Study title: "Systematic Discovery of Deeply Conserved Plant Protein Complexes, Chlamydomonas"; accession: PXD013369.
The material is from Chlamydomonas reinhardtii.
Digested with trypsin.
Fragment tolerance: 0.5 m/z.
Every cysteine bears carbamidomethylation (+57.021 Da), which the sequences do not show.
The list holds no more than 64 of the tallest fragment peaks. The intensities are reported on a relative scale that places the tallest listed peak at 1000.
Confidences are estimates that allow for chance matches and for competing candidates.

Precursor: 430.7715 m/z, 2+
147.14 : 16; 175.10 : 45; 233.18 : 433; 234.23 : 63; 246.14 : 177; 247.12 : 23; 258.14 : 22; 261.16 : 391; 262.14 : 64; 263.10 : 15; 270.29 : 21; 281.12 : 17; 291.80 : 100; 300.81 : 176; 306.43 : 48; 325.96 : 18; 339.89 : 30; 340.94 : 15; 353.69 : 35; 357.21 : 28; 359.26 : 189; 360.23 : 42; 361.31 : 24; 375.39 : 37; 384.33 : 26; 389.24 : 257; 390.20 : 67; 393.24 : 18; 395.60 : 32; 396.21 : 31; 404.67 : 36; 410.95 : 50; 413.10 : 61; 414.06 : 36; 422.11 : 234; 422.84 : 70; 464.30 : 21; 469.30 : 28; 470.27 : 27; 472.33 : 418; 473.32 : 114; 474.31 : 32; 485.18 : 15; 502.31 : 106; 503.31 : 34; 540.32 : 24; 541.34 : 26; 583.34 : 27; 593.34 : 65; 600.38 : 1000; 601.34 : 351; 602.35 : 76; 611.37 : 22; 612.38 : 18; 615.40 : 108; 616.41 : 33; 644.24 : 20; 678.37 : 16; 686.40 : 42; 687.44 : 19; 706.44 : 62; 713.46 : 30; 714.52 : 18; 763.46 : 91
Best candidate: FLQLLAR
Confidence in the match: confident, 99%
Could also be: none
Theoretical neutral mass: 859.5280 Da
Mass error: +0.6 ppm
Explained intensity: 75%
Source protein: U3 small nucleolar RNA-associated protein 22 (CHLRE_07g332800v5, A0A2K3DK03)
Protein's organism: Chlamydomonas reinhardtii
Matched peaks: 175.10 is y1; 246.14 is y2; 359.26 is y3; 472.33 is y4; 600.38 is y5; 300.81 is y5²⁺; 713.46 is y6; 357.21 is y6²⁺; 261.16 is b2; 389.24 is b3; 502.31 is b4; 615.40 is b5; 686.40 is b6; 583.34 is y5-NH3; 233.18 is a2; 422.11 is parent-H2O²⁺; 360.23 is y3 iso1; 390.20 is b3 iso1; 473.32 is y4 iso1; 503.31 is b4 iso1; 601.34 is y5 iso1; 616.41 is b5 iso1; 687.44 is b6 iso1; 714.52 is y6 iso1